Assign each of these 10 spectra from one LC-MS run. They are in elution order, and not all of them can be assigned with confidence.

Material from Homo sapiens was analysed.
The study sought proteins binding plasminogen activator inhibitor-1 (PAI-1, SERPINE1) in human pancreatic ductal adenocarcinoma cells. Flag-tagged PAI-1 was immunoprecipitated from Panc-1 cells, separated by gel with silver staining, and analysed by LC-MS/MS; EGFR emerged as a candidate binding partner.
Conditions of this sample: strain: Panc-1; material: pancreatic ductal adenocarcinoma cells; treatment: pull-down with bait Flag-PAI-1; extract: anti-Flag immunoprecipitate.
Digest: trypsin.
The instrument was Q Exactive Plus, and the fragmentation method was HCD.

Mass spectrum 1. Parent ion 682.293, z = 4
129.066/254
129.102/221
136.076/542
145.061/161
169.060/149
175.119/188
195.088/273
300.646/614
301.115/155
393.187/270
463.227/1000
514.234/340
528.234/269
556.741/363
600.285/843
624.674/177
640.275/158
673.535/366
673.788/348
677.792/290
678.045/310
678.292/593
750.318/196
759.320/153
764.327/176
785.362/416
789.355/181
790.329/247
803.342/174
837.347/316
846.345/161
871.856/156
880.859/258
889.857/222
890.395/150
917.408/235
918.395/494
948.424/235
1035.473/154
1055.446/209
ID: SGQ(deam)SSRGEQHGSSSGSSSSYGQHGSGSR
Certainty: possible
Competing matches: SGQSSRGEQ(deam)HGSSSGSSSSYGQHGSGSR [possible]
Localization is not certain.
Labelled peaks (best match):
175.119  y1
463.227  y5
600.285  y6
300.646  y6²⁺
785.362  y8
393.187  y8²⁺
948.424  y9
1035.473  y10
764.327  y16²⁺
789.355  y24³⁺
145.061  b2
790.329  b8
918.395  b9
1055.446  b10
528.234  b10²⁺
556.741  b11²⁺
759.320  b16²⁺
846.345  b18²⁺
889.857  b19²⁺
803.342  b25³⁺
640.275  y13-NH3²⁺
678.292  b14-H2O²⁺
750.318  b16-H2O²⁺
837.347  b18-H2O²⁺
880.859  b19-H2O²⁺
890.395  a9
677.792  prec-H2O⁴⁺
678.045  prec-NH3⁴⁺
195.088  int HG
136.076  imm. Y

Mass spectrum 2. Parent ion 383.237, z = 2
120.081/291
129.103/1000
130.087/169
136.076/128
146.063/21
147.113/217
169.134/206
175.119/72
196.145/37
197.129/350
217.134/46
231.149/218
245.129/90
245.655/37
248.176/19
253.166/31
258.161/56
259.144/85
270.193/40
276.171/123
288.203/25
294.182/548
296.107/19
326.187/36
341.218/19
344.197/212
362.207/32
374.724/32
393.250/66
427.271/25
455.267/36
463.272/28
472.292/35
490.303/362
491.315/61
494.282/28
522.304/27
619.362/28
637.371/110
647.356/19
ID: unknown

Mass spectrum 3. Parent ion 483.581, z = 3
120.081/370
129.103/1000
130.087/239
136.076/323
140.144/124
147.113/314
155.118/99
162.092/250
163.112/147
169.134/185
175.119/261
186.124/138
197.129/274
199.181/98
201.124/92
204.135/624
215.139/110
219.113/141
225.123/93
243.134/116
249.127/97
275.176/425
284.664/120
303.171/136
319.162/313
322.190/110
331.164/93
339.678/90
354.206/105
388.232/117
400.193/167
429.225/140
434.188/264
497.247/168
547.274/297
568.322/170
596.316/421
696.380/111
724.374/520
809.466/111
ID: (+26)-LYKDDQLLDDGK
Certainty: probable
Labelled peaks:
147.113  y1
204.135  y2
319.162  y3
434.188  y4
547.274  y5
303.171  b2
331.164  b5²⁺
129.103  y1-H2O
130.087  y1-NH3
186.124  y2-H2O
275.176  a2
136.076  imm. Y

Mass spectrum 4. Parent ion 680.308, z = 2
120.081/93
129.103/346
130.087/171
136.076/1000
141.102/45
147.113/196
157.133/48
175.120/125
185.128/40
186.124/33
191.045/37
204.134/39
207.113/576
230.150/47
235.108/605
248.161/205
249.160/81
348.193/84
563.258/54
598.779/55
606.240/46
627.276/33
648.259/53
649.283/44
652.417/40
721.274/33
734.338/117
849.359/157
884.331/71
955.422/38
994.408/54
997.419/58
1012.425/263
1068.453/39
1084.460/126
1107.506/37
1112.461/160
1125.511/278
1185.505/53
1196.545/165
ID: YALYDATYETK and a sodium ion in place of a proton (+21.982 Da), position not fixed by the fragments
Certainty: probable
Labelled peaks:
147.113  y1
248.161  y2
849.359  y7
1012.425  y8
1125.511  y9
563.258  y9²⁺
1196.545  y10
598.779  y10²⁺
235.108  b2
348.193  b3
648.259  b5
1112.461  b9
129.103  y1-H2O
130.087  y1-NH3
230.150  y2-H2O
994.408  y8-H2O
1107.506  y9-H2O
207.113  a2
1084.460  a9
157.133  int AL-CO
185.128  int AL
136.076  imm. Y

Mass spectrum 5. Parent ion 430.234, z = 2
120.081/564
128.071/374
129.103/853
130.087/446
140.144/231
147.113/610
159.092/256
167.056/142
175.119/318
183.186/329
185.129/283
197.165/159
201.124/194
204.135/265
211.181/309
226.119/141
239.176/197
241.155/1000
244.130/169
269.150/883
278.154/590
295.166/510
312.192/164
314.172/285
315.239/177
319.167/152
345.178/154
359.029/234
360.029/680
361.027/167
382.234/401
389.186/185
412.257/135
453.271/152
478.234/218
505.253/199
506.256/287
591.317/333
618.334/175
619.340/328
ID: (+26)-LELAEMK
Certainty: probable
Labelled peaks:
147.113  y1
278.154  y2
478.234  y4
591.317  y5
269.150  b2
382.234  b3
453.271  b4
129.103  y1-H2O
130.087  y1-NH3
389.186  y3-H2O
241.155  a2
314.172  int ELA

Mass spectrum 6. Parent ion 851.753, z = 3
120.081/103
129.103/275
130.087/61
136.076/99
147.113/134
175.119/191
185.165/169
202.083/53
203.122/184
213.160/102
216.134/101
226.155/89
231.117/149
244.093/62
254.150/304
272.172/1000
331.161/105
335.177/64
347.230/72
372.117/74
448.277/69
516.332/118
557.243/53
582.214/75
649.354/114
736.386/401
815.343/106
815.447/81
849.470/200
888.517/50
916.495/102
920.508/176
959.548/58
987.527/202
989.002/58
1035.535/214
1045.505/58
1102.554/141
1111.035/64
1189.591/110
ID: VLFRPSDTAN(deam)SSNQDALSSNTSLK
Certainty: confident
Labelled peaks:
147.113  y1
347.230  y3
448.277  y4
649.354  y6
736.386  y7
849.470  y8
920.508  y9
1035.535  y10
213.160  b2
516.332  b4
815.447  b7
916.495  b8
987.527  b9
1102.554  b10
1189.591  b11
129.103  y1-H2O
130.087  y1-NH3
185.165  a2
202.083  int SN
244.093  int QD
120.081  imm. F

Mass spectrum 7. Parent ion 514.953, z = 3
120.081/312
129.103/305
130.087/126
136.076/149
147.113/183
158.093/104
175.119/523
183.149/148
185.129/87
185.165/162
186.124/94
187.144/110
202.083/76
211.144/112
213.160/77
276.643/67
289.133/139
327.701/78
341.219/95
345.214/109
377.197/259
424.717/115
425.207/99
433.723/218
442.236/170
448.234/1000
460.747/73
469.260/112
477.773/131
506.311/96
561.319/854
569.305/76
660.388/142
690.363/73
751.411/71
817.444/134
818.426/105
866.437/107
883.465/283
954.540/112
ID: (+26)-KREELSNVLAAMR
Certainty: possible
Labelled peaks:
175.119  y1
377.197  y3
448.234  y4
561.319  y5
660.388  y6
569.305  b4
883.465  b7
442.236  b7²⁺
158.093  y1-NH3
289.133  y2-NH3
276.643  b4-NH3²⁺
751.411  b6-H2O
866.437  b7-NH3
433.723  b7-NH3²⁺
185.129  int LA
185.165  int VL-CO
202.083  int SN
213.160  int VL

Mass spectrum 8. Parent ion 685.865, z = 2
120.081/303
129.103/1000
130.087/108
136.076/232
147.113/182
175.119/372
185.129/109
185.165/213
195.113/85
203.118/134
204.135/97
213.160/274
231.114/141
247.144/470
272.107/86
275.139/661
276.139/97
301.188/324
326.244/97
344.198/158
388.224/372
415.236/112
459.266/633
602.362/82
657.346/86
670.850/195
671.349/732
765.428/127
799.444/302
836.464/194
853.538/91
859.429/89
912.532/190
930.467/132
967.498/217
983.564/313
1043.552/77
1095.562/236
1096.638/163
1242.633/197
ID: KFQMAYSNLLR
Certainty: confident
Labelled peaks:
175.119  y1
602.362  y5
765.428  y6
836.464  y7
967.498  y8
1095.562  y9
1242.633  y10
120.081  imm. F
136.076  imm. Y

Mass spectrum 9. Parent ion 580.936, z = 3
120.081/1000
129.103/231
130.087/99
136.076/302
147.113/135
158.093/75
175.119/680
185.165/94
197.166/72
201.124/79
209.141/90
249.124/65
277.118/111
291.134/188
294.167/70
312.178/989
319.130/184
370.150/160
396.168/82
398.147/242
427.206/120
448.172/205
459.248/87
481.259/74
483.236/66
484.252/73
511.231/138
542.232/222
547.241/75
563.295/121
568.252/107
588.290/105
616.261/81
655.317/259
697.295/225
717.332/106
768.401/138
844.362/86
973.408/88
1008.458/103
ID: (+26)-YEEVSVSGFEEFHR
Certainty: probable
Labelled peaks:
175.119  y1
312.178  y2
459.248  y3
588.290  y4
717.332  y5
1008.458  y8
319.130  b2
448.172  b3
547.241  b4
158.093  y1-NH3
294.167  y2-H2O
616.261  b5-H2O
291.134  a2
249.124  int FE-CO
277.118  int FE
120.081  imm. F
136.076  imm. Y

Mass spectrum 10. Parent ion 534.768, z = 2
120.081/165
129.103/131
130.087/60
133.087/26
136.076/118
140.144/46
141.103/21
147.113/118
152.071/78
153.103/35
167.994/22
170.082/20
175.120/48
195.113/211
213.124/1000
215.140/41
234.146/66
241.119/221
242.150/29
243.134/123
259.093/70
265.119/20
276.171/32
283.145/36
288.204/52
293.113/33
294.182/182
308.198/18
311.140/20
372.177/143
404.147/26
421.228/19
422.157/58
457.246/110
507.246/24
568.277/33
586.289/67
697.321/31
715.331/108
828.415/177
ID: (+26)-DVIEEYFK
Certainty: probable
Labelled peaks:
147.113  y1
294.182  y2
457.246  y3
586.289  y4
715.331  y5
828.415  y6
241.119  b2
129.103  y1-H2O
130.087  y1-NH3
276.171  y2-H2O
568.277  y4-H2O
697.321  y5-H2O
213.124  a2
215.140  int IE-CO
243.134  int IE
259.093  int EE
265.119  int EY-CO
283.145  int YF-CO
293.113  int EY
311.140  int YF
372.177  int IEE
404.147  int EEY-H2O
422.157  int EEY
120.081  imm. F
136.076  imm. Y